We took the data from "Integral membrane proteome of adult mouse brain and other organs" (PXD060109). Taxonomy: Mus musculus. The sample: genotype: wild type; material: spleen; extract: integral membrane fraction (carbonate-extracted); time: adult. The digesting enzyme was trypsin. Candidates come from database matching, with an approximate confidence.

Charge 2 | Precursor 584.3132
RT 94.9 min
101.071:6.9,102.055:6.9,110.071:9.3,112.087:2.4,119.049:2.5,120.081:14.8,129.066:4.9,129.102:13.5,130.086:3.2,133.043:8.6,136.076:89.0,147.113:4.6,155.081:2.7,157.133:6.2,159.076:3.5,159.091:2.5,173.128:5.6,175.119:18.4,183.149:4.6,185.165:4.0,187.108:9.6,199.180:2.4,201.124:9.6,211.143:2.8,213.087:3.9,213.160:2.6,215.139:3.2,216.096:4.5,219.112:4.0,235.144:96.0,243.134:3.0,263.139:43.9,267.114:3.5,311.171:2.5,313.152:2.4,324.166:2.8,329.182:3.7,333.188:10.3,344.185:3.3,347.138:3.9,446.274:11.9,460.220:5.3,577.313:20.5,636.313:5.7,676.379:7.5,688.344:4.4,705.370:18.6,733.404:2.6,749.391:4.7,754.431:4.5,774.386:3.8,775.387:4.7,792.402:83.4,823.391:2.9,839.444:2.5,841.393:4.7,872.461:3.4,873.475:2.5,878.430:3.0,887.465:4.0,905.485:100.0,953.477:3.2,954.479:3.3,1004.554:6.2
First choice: YVISQMLSAR
How sure: 0.99
PTMs: none; Molecular formula: C51H86N14O15S; Theoretical neutral mass: 1166.6118 Da; Precursor error: +0.1 ppm; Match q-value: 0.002; From protein: Protein transport protein Sec61 subunit alpha isoform 1 (Sec61a1, P61620); Location: 302-311; Cleavage: one end was not made by the enzyme; Order taken from the database: S8-A9
Peak labels:
| m/z | ion |
|---|---|
| 101.071 | imm Q |
| 112.087 | imm R-NH3 |
| 136.076 | imm Y |
| 159.076 | SA internal |
| 173.128 | IS-CO internal |
| 175.119 | y1 |
| 185.165 | VI-CO internal |
| 201.124 | IS internal |
| 213.160 | VI internal |
| 216.096 | SQ internal |
| 235.144 | a2 |
| 263.139 | b2 |
| 311.171 | ISQ-H2O internal |
| 329.182 | ISQ internal |
| 333.188 | y3 |
| 344.185 | y6-H2O(2+) |
| 347.138 | SQM internal |
| 446.274 | y4 |
| 460.220 | ISQM internal |
| 577.313 | y5 |
| 688.344 | y6-NH3 |
| 705.370 | y6 |
| 774.386 | y7-H2O |
| 792.402 | y7 |
| 905.485 | y8 |
| 1004.554 | y9 |